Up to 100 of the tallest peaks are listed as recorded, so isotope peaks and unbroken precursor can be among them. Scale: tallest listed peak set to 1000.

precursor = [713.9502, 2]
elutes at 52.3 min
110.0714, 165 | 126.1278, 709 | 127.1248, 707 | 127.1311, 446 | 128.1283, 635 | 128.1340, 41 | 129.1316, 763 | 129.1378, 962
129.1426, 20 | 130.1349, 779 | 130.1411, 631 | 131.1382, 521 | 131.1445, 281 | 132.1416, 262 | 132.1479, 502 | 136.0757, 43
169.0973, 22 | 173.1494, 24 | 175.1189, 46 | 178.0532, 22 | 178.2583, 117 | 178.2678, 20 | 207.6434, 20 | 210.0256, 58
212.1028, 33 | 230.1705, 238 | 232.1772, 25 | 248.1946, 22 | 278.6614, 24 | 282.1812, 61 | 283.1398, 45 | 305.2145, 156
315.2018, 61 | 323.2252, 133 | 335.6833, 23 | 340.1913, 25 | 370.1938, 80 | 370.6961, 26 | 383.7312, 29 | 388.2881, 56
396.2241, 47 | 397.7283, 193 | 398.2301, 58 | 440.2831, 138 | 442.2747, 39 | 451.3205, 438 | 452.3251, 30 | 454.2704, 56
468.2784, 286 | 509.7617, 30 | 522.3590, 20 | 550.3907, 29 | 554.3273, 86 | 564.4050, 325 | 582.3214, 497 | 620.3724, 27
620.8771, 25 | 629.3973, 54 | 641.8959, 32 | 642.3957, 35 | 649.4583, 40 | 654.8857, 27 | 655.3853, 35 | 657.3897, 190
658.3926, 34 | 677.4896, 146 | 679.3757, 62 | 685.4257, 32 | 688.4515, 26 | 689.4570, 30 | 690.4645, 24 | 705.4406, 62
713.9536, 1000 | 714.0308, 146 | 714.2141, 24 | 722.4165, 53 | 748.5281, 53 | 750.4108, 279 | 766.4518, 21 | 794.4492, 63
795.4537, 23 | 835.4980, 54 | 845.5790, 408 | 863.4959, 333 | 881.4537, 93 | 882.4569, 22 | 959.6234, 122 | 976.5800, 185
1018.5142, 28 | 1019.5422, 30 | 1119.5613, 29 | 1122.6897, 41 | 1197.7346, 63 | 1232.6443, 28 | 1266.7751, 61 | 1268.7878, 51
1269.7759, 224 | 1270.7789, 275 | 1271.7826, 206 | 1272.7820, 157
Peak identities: 451.3205 (y1 +K[TMTpro]); 564.4050 (y2 +I); 677.4896 (y3 +I); 748.5281 (y4 +A); 845.5790 (y5 +P); 959.6234 (y6 +N); 468.2784 (b1 +[TMTpro]-Y); 582.3214 (b2 +N); 679.3757 (b3 +P); 750.4108 (b4 +A); 863.4959 (b5 +I); 976.5800 (b6 +I); 440.2831 (a1); 554.3273 (a2); 722.4165 (a4); 835.4980 (a5); 705.4406 (prec-NH3²⁺); 713.9536 (prec²⁺); 169.0973 (internal-PA); 212.1028 (internal-NP); 282.1812 (internal-PAI); 283.1398 (internal-NPA); 396.2241 (internal-NPAI); 136.0757 (immonium Y); 305.2145 (cleaved tag); 126.1278 (reporter); 127.1248 (reporter); 127.1311 (reporter); 128.1283 (reporter); 128.1340 (reporter); 129.1316 (reporter); 129.1378 (reporter); 129.1426 (reporter); 130.1349 (reporter); 130.1411 (reporter); 131.1382 (reporter); 131.1445 (reporter); 132.1416 (reporter); 132.1479 (reporter); 452.3251 (y1 13C)
Sequences that fit:
  [TMTpro]-YNPAIIK[TMTpro] 99%
Modifications: a TMTpro tag on the N-terminus and a TMTpro tag on K7 | Chemical formula: C55[13C]14H113N11[15N]4O16 | Monoisotopic mass: 1425.8841 Da | Intensity explained: 76% | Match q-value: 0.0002 | From protein: Complement component C8 beta chain (C8b, Q8BH35) | Protein positions: 457-463 | Precursor neutral mass: 1425.886 Da

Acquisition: Species of origin: Mus musculus. The sample: material: heart. Proteins were subjected to digestion with trypsin. Spectra were acquired by HCD fragmentation; the instrument was Orbitrap Fusion Lumos.